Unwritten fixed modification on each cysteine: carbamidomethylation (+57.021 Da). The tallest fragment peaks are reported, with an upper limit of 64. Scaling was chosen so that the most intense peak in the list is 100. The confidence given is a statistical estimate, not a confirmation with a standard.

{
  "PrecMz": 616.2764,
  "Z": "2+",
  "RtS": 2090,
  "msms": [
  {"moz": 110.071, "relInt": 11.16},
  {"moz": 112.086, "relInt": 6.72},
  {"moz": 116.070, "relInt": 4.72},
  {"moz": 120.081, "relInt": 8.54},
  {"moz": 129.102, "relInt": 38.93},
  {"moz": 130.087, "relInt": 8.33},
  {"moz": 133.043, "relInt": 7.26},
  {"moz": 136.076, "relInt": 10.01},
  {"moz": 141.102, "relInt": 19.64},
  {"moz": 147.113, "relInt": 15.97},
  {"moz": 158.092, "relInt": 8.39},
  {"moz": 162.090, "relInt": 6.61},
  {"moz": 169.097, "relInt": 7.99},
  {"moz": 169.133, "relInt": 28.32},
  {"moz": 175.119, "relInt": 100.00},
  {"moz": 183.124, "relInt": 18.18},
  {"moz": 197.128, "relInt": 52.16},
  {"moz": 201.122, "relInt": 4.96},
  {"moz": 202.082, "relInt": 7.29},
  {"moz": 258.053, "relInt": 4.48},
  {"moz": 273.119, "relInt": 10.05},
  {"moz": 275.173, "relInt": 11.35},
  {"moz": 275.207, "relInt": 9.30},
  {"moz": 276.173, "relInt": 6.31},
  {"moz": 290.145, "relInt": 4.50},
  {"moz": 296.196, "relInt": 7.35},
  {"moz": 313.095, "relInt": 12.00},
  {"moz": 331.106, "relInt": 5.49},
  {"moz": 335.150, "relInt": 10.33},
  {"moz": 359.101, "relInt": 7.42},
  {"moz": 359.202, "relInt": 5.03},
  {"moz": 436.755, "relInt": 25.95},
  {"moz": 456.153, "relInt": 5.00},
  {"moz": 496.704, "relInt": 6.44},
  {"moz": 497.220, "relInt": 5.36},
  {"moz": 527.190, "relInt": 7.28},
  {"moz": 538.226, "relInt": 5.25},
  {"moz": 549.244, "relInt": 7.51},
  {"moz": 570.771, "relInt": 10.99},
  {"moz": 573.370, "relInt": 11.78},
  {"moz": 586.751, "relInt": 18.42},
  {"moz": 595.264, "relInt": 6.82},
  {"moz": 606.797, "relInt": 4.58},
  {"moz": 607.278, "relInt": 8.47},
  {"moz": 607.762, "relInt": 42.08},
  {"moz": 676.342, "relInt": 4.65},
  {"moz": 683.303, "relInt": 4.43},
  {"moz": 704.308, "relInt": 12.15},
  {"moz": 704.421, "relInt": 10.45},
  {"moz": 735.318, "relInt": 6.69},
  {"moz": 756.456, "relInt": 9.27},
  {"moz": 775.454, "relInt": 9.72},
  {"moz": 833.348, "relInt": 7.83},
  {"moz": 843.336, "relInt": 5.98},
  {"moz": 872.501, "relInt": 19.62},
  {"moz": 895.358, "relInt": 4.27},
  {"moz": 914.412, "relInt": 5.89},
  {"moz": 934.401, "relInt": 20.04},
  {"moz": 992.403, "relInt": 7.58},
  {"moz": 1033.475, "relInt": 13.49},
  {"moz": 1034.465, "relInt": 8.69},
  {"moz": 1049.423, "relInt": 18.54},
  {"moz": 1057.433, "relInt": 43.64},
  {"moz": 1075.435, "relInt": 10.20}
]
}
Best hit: [Delta:H(2)C(2)]-RGPCWCVDR
Match confidence: strong
Explained intensity: 37% | Backbone bonds with an ion: 8 of 8
Marked peaks: y(1) (175.119) | b(8) (1057.433) | parent-NH3^2+ (607.762) | y(8) (1049.423) | b(1) (183.124) | y(2)-NH3 (273.119) | parent-H2O^2+ (607.278) | y(1)-NH3 (158.092) | y(7) (992.403) | y(4) (549.244) | imm C(cam) (133.043) | imm R-NH3 (112.086) | y(5) (735.318) | y(7)^2+ (496.704) | b(6) (843.336) | b(4) (497.220) | y(2) (290.145) | b(5) (683.303) | y(6) (895.358)

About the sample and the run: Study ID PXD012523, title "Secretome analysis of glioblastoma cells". The sample was sourced from Homo sapiens. Recorded for this sample: strain: LN308 glioblastoma cell line; material: conditioned medium (secretome); medium: serum-free DMEM; extract: ethanol-precipitated proteins, tryptic digest. Digestion of the proteins employed trypsin. Spectra were acquired by HCD fragmentation; the instrument was Q Exactive.